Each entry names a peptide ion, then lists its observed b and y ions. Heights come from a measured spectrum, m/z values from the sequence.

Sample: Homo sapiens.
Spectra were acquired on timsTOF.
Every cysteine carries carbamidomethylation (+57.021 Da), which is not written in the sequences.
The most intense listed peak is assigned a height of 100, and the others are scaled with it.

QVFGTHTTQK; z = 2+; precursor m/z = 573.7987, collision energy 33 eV
275.171,56% = y2+
375.203,21% = b3+
376.219,29% = y3+
477.267,43% = y4+
614.326,25% = y5+
670.331,29% = b6+
715.373,25% = y6+
772.395,100% = y7+
872.426,21% = b8+
919.463,76% = y8+
1000.485,18% = b9+
1018.532,41% = y9+

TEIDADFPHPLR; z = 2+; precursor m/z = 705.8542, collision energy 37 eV
385.256,59% = y3+
459.209,100% = b4+
522.315,43% = y4+
530.246,32% = b5+
619.367,73% = y5+
645.273,74% = b6+
766.436,33% = y6+
792.341,44% = b7+
952.500,45% = y8+
1026.453,52% = b9+
1067.527,68% = y9+
1180.611,46% = y10+

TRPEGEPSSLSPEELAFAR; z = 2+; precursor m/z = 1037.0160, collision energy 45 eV
484.251,100% = b4+
577.346,64% = y5+
706.388,96% = y6+
1019.516,93% = y9+
1141.548,29% = b11+
1496.686,61% = b14+

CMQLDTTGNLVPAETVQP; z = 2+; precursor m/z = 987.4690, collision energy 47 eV
343.198,74% = y3+
533.221,100% = b4+
648.248,9% = b5+
741.378,42% = y7+
749.296,60% = b6+
1021.408,49% = b9+
1233.560,23% = b11+
1530.693,48% = b14+

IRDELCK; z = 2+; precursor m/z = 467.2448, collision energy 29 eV
270.192,39% = b2+
307.143,23% = y2+
385.219,13% = b3+
420.228,15% = y3+
514.262,100% = b4+
549.270,22% = y4+
627.346,40% = b5+
664.297,22% = y5+
787.377,15% = b6+
820.398,23% = y6+

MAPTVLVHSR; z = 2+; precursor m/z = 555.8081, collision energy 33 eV
262.151,42% = y2+
399.210,76% = y3+
401.185,100% = b4+
498.278,24% = y4+
611.362,77% = y5+
710.431,71% = y6+
712.406,48% = b7+
811.478,67% = y7+
908.531,92% = y8+

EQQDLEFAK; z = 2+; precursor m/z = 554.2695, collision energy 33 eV
218.150,17% = y2+
258.108,12% = b2+
365.218,36% = y3+
386.167,7% = b3+
494.261,46% = y4+
501.194,9% = b4+
607.345,68% = y5+
614.278,9% = b5+
722.372,58% = y6+
743.321,11% = b6+
850.430,100% = y7+
961.426,11% = b8+
978.489,4% = y8+

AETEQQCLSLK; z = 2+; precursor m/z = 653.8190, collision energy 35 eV
302.135,79% = b3+
347.229,68% = y3+
460.313,69% = y4+
620.344,54% = y5+
748.402,57% = y6+
847.325,29% = b7+
876.461,100% = y7+
1005.503,53% = y8+
1106.551,24% = y9+

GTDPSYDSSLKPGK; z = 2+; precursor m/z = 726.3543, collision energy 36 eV
301.187,79% = y3+
542.366,32% = y5+
621.251,41% = b6+
629.398,52% = y6+
716.430,43% = y7+
736.278,17% = b7+
831.457,42% = y8+
1178.605,100% = y11+

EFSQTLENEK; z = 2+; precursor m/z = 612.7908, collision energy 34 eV
390.198,100% = y3+
519.241,53% = y4+
593.257,39% = b5+
632.325,32% = y5+
733.373,58% = y6+
861.431,61% = y7+
948.463,66% = y8+
1095.532,54% = y9+

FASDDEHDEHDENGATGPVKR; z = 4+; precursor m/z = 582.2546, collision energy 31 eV
393.235,57% = y8++
499.335,55% = y4+
556.357,53% = y5+
649.731,48% = b11++
657.404,86% = y6+
705.342,57% = y13++
714.253,7% = b12++
728.441,34% = y7+
762.856,24% = y14++
785.463,53% = y8+
831.385,100% = y15++
899.506,18% = y9+
1028.548,26% = y10+

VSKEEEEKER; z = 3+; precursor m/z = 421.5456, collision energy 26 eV
304.162,85% = y2+
432.257,43% = y3+
444.245,57% = b4+
538.765,100% = y8++
544.759,39% = b9++
561.299,39% = y4+
573.288,86% = b5+
582.281,52% = y9++
690.342,62% = y5+
819.384,47% = y6+
831.373,33% = b7+
948.427,51% = y7+

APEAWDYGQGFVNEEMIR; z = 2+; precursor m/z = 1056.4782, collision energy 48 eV
288.203,55% = y2+
298.140,87% = b3+
369.177,51% = b4+
419.243,36% = y3+
548.286,27% = y4+
555.256,34% = b5+
670.283,100% = b6+
677.329,34% = y5+
791.372,58% = y6+
833.346,58% = b7+
890.368,80% = b8+
890.440,38% = y7+
1018.427,29% = b9+
1037.508,34% = y8+
1094.530,26% = y9+
1222.516,10% = b11+
1222.589,28% = y10+
1279.610,32% = y11+
1321.585,28% = b12+
1442.673,52% = y12+
1557.700,31% = y13+

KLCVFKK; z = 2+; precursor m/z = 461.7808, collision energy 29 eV
402.217,41% = b3+
422.276,28% = y3+
501.285,39% = b4+
521.345,54% = y4+
648.354,24% = b5+
681.375,44% = y5+
776.449,69% = b6+
794.459,100% = y6+